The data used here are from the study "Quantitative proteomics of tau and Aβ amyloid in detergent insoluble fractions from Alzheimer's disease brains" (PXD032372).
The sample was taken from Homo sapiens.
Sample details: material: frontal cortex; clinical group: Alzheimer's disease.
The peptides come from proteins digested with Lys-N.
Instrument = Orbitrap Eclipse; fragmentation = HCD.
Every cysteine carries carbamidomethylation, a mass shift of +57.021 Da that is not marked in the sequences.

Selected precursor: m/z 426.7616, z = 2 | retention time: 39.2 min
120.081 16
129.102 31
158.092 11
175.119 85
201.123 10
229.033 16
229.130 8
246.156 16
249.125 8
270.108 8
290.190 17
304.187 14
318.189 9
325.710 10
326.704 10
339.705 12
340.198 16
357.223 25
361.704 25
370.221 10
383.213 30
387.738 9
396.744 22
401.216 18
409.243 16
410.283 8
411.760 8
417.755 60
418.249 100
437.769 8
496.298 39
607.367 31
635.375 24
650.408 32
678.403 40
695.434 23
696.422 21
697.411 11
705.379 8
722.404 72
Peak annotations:
158.092 → y1-NH3
175.119 → y1
201.123 → b2
229.130 → y2-NH3
246.156 → y2
304.187 → b5++
318.189 → y5-NH3++
326.704 → y5++
339.705 → b6++
340.198 → b3-NH3
357.223 → b3
361.704 → y6-NH3++
370.221 → y6++
383.213 → y3
417.755 → p-H2O++
418.249 → p-NH3++
496.298 → y4
607.367 → b5
635.375 → y5-NH3
650.408 → a6
678.403 → b6
722.404 → y6-NH3
Best hit: LSRIHAR
How sure: 99%
Runners-up: n/a
Modified residues: none; Chemical formula: C36H65N15O9; Precursor mass error: -0.4 ppm; Bond coverage: 6 of 6; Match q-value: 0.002; From protein: Carbonyl reductase [NADPH] 1 (CBR1, P16152); Position in protein: 204-210; Species: Homo sapiens; Precursor neutral mass: 851.509 Da; Termini: one end was not made by the enzyme